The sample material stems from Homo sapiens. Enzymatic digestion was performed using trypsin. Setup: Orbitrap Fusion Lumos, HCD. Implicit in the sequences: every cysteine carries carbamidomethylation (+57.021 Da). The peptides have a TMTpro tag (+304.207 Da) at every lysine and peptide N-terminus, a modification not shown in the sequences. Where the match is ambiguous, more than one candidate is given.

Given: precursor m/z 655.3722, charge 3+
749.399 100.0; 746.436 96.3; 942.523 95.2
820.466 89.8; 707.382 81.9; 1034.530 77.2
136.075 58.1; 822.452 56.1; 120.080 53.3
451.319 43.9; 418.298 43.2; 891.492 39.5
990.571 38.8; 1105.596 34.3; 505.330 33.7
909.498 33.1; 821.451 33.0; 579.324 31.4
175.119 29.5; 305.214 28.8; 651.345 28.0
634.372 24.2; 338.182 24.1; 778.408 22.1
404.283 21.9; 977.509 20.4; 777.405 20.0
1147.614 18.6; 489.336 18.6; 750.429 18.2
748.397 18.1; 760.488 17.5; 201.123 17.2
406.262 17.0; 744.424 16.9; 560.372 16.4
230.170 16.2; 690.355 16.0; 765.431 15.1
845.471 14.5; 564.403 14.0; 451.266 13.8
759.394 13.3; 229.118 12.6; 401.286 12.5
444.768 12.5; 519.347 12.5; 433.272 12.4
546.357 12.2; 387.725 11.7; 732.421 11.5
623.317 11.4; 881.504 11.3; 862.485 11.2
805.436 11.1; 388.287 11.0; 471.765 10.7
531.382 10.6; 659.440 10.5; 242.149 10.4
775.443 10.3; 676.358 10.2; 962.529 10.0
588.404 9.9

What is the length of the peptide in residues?
Length: 15 residues.

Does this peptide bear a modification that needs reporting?
No modifications to list.

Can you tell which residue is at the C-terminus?
The residue is arginine (R).

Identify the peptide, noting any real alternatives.
IAAADYIPTVEDILR (0.99)

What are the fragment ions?
y1 175.119 | y3 401.286 | y6 744.424 | y7 845.471 | y8 942.523 | y8^2 471.765 | b1 418.298 | b2 489.336 | b3 560.372 | b5 746.436 | b6 909.498 | b6-H2O 891.492 | a6 881.504 | immonium Y 136.075 | tag ion 305.214

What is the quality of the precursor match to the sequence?
The calculated value is m/z 655.3723, and the resulting error is -0.2 ppm.

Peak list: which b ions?
b1, b2, b3, b5 and b6.